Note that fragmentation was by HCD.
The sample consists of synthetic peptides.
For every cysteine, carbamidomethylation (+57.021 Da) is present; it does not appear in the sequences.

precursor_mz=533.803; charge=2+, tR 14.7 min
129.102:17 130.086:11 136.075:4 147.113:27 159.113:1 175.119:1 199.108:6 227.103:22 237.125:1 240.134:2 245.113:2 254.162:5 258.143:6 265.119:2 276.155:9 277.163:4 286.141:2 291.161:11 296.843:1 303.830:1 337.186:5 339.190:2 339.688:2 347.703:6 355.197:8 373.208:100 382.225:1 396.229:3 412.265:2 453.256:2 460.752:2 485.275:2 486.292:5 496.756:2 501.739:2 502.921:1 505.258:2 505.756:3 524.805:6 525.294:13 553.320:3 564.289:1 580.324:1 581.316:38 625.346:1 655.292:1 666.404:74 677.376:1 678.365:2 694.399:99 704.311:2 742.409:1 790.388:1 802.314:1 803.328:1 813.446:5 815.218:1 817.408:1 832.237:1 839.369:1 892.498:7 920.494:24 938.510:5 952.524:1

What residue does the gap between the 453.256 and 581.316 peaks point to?
The residue mass of glutamine (Q) is 128.059, which matches the gap of 128.060.

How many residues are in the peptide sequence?
Peptide length = 10 residues.

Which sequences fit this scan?
PRAGAQIPEK
Certainty: 99%

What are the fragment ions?
y1-H2O = 129.102 | y1-NH3 = 130.086 | y1 = 147.113 | int. PE-CO = 199.108 | int. PE = 227.103 | b2 = 254.162 | y2-H2O = 258.143 | y2 = 276.155 | b6++ = 291.161 | b7-NH3++ = 339.190 | b7++ = 347.703 | y3-H2O = 355.197 | y3 = 373.208 | b8++ = 396.229 | b5 = 453.256 | b9++ = 460.752 | y9++ = 485.275 | y4 = 486.292 | precursor-NH3++ = 525.294 | a6 = 553.320 | b6-NH3 = 564.289 | b6 = 581.316 | a7 = 666.404 | b7-NH3 = 677.376 | b7 = 694.399 | y7 = 742.409 | y8 = 813.446 | a9 = 892.498 | b9 = 920.494 | y9-NH3 = 952.524

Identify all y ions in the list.
y1, y2, y3, y4, y7, y8 and y9.